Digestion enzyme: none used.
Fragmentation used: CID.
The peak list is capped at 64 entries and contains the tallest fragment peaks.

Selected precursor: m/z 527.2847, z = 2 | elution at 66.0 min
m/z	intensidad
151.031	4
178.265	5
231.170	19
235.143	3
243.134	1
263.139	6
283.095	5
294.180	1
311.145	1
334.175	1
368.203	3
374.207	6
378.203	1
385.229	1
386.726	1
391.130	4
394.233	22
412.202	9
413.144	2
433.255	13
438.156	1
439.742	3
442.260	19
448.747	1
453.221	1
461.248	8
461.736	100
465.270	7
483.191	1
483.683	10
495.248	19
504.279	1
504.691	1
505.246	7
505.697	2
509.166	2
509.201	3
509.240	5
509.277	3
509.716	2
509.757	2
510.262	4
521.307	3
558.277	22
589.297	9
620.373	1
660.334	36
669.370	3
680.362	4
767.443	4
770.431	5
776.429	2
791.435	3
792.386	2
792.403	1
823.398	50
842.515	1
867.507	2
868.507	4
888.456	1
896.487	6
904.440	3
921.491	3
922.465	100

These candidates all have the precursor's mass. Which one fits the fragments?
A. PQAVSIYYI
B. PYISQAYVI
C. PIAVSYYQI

(B)

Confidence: 99%
Matched peaks: 231.170 (y2), 394.233 (y3), 465.270 (y4), 680.362 (y6), 374.207 (b3), 589.297 (b5), 660.334 (b6), 823.398 (b7), 922.465 (b8), 235.143 (YV-CO internal), 263.139 (YV internal), 334.175 (AYV internal)